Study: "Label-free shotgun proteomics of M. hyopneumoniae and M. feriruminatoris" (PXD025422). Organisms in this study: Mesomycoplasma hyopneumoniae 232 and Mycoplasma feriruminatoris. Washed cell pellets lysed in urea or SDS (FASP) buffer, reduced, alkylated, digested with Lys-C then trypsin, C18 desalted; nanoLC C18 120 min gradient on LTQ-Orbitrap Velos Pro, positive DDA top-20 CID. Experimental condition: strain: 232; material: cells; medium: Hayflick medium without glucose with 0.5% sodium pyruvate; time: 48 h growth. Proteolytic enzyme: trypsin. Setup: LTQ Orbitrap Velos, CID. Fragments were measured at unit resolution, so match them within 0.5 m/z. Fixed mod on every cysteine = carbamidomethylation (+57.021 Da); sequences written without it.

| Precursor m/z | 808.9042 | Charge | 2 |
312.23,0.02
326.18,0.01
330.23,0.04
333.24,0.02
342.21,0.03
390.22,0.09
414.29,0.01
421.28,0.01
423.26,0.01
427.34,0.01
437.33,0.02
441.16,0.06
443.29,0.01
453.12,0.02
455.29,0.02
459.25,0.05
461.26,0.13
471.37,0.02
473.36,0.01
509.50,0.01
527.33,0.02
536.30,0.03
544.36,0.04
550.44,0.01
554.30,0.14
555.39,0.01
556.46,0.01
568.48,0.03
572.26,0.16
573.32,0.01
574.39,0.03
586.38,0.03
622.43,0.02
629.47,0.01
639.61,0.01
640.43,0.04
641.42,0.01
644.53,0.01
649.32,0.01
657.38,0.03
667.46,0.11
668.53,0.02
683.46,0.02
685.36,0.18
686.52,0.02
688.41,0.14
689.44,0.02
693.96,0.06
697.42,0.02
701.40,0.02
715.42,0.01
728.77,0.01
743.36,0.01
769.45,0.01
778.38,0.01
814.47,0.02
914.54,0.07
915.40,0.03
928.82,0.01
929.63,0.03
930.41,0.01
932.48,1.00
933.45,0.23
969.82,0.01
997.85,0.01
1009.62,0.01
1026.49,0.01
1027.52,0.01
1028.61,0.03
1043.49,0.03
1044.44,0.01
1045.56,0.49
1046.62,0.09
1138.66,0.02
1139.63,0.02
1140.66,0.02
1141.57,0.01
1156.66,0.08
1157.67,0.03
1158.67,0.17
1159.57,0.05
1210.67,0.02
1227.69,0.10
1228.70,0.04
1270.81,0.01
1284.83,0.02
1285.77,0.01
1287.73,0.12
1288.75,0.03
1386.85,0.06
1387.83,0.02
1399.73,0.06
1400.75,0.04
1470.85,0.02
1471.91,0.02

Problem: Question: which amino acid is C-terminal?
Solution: K, that is, lysine.

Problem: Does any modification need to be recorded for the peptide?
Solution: No modification to report.

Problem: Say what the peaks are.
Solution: 390.22 [y4]; 461.26 [y5]; 574.39 [y6]; 688.41 [y7]; 932.48 [y9]; 1045.56 [y10]; 1158.67 [y11]; 1287.73 [y12]; 1386.85 [y13]; 693.96 [y13^2+]; 330.23 [b3]; 459.25 [b4]; 572.26 [b5]; 685.36 [b6]; 929.63 [b8]; 1043.49 [b9]; 1156.66 [b10]; 1227.69 [b11]; 1399.73 [b13]; 1470.85 [b14]; 914.54 [y9-18]; 1028.61 [y10-17]; 441.16 [b4-18]; 554.30 [b5-18]; 667.46 [b6-18]; 1138.66 [b10-18]; 1210.67 [b11-17]; 544.36 [a5]; 657.38 [a6]; 555.39 [b5-18 isotope]; 573.32 [b5 isotope]; 668.53 [b6-18 isotope]; 686.52 [b6 isotope]; 689.44 [y7 isotope]; 933.45 [y9 isotope]; 1044.44 [b9 isotope]; 1046.62 [y10 isotope]; 1157.67 [b10 isotope]; 1159.57 [y11 isotope]; 1228.70 [b11 isotope]; 1288.75 [y12 isotope]; 1387.83 [y13 isotope]; 1400.75 [b13 isotope]; 1471.91 [b14 isotope]

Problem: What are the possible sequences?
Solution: TEVELIEDNIAGDAK, probability 99%

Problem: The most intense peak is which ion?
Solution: The ion at m/z 932.48 is y9, corresponding to the last 9 residues (EDNIAGDAK), charge 1+.

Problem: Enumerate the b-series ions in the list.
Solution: b3, b4, b5, b6, b8, b9, b10, b11, b13 and b14.